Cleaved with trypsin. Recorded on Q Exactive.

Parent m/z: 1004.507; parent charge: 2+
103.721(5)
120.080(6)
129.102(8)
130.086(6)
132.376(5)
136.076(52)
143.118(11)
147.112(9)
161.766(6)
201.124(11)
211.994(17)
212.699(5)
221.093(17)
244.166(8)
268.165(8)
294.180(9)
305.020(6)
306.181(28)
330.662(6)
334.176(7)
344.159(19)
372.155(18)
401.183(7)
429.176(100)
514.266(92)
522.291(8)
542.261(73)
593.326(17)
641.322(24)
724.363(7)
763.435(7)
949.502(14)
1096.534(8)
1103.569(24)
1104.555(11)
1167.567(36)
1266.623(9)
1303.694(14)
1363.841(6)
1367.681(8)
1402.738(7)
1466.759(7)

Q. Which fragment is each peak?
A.
- 147.112: y_1 +K
- 294.180: y_2 +F
- 522.291: y_4 +DL
- 593.326: y_5 +A
- 763.435: y_7 +GI
- 949.502: y_9 +GE
- 1096.534: y_10 +M(+15.99)
- 1167.567: y_11 +A
- 1266.623: y_12 +V
- 1367.681: y_13 +T
- 1466.759: y_14 +V
- 372.155: b_3 +(-17.03)-QPY
- 429.176: b_4 +G
- 542.261: b_5 +I
- 641.322: b_6 +V
- 129.102: y_1-H2O
- 130.086: y_1-NH3
- 1103.569: y_11-CH4SO
- 1303.694: y_13-CH4SO
- 724.363: b_7-H2O
- 344.159: a_3
- 401.183: a_4
- 514.266: a_5
- 201.124: internal VT
- 221.093: internal YG
- 334.176: internal YGI
- 120.080: immonium F
- 136.076: immonium Y

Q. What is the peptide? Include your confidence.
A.
1) (-17.03)-QPYGIVTVAM(+15.99)GEGIADLFK | very strong